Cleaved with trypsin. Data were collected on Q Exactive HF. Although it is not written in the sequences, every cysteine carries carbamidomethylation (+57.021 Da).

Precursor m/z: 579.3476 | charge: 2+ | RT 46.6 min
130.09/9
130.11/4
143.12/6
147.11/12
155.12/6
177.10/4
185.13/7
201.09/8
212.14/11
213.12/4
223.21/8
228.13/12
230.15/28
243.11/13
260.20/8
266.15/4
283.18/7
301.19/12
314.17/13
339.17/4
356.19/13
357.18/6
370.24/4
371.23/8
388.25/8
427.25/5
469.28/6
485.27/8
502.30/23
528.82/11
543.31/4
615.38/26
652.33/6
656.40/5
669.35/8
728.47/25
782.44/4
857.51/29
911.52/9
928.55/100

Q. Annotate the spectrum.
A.
130.09 y1-NH3+
147.11 y1+
201.09 int(AE)
212.14 b2-H2O+
213.12 b2-NH3+
228.13 int(LN)
230.15 b2+
243.11 int(NQ)
260.20 y2+
283.18 b3-H2O+
301.19 b3+
314.17 int(AEL)
356.19 int(LNQ)
370.24 y3-H2O+
371.23 y3-NH3+
388.25 y3+
427.25 int(AELL)
469.28 int(LLNQ)
485.27 y4-NH3+
502.30 y4+
528.82 y9++
543.31 b5+
615.38 y5+
656.40 b6+
728.47 y6+
857.51 y7+
911.52 y8-NH3+
928.55 y8+

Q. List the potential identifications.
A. TKAELLNQLK
Assignment confidence: high

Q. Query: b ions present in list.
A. b2, b3, b5 and b6.

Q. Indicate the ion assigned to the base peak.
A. The ion at m/z 928.55 is y8+, corresponding to the last 8 residues (AELLNQLK), charge 1+.

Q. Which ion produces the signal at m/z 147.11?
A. m/z 147.11 is due to y1+, that is, the last residue (K), charge 1+.

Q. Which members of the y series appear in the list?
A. y1, y2, y3, y4, y5, y6, y7, y8 and y9.